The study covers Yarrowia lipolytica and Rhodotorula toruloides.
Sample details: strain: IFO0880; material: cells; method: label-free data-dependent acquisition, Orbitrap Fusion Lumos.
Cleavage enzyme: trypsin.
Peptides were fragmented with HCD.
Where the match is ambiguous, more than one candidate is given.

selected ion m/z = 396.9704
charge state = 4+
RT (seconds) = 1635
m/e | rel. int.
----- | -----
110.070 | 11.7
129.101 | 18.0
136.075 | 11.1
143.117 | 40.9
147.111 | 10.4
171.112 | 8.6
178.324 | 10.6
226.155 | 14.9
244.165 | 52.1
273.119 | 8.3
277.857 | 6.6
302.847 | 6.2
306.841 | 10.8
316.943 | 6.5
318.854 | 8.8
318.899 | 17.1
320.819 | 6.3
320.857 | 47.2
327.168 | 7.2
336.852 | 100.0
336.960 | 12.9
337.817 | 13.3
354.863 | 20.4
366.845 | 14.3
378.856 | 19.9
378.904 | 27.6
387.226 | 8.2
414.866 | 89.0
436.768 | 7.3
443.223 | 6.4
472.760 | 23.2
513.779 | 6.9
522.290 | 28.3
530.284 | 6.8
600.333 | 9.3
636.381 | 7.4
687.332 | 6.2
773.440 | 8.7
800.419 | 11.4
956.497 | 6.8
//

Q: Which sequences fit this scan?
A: AVTNGVNGVHAHALPK
P(correct): 99%

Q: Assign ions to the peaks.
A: 244.165 -> y2 | 143.117 -> a2 | 522.290 -> y10(2+) | 129.101 -> y1-H2O | 226.155 -> y2-H2O | 110.070 -> imm. H | 147.111 -> y1 | 600.333 -> y12(2+) | 773.440 -> y7 | 171.112 -> b2 | 273.119 -> TNG internal | 387.226 -> y7(2+) | 636.381 -> y6 | 513.779 -> y10-NH3(2+) | 443.223 -> b5

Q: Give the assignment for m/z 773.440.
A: Peak at m/z 773.440, assigned y7: the last 7 residues (HAHALPK), charge 1+.

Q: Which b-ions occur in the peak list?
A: b2 and b5.

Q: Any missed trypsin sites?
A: No site was missed.

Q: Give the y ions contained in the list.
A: y1, y2, y6, y7, y10 and y12.